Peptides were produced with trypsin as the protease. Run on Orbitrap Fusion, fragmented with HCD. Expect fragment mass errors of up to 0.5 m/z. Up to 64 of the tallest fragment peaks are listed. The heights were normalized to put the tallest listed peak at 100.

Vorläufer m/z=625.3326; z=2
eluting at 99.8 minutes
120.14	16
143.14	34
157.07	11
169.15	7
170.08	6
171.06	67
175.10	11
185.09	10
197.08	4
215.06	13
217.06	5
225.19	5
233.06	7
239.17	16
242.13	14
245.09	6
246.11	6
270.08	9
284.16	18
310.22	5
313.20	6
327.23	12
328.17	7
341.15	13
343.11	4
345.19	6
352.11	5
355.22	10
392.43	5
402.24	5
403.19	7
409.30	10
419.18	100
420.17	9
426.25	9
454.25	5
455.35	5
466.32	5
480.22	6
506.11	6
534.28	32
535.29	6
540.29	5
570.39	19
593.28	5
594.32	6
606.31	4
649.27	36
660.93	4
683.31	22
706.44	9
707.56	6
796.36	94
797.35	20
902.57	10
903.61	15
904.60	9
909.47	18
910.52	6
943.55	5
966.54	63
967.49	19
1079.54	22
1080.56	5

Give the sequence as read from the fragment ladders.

A precursor at m/z 625.3326 with charge 2+ means a neutral mass of 1248.651 Da.

From a start of water plus a proton (19.018), the y ions read from the C-terminal end:
y1 175.10: +156.08 = R
y3 419.18: +244.08 = a gap consistent with D + E, or F + P, or L/I + M, or M(+15.99) + P
y4 534.28: +115.10 = D
y5 649.27: +114.99 = D
y6 796.36: +147.09 = F
y7 909.47: +113.11 = L/I
y8 966.54: +57.07 = G
y9 1079.54: +113.00 = L/I
Final y -> MH+: 170.12 = a gap consistent with A + V, or G + L/I

The b ions, taken from the N-terminus, build up from a proton (1.007):
b2 171.06: +170.05 = a gap consistent with A + V, or G + L/I
b3 284.16: +113.10 = L/I
b4 341.15: +56.99 = G
b5 454.25: +113.10 = L/I

These singly charged ions give only part of the sequence: [170.05 Da]LGLFDD[244.08 Da]R. I and L are not distinguished.

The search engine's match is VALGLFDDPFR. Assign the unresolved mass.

VA accounts for the 170.05 gap (calc. 170.106).
PF accounts for the 244.08 gap (calc. 244.121).
Its calculated mass is 1248.650 Da, and the precursor gives 1248.651.

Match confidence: 99%
Assignments: immonium F at 120.14, a2 at 143.14, y1-H2O at 157.07, b2 at 171.06, y1 at 175.10, b3 at 284.16, a4 at 313.20, b4 at 341.15, y3-NH3 at 402.24, y3 at 419.18, y3 M+1 at 420.17, a5 at 426.25, b5 at 454.25, y4 at 534.28, y4 M+1 at 535.29, y9++ at 540.29, y5 at 649.27, y6 at 796.36, y6 M+1 at 797.35, y7 at 909.47, y8 at 966.54, y8 M+1 at 967.49, y9 at 1079.54, y9 M+1 at 1080.56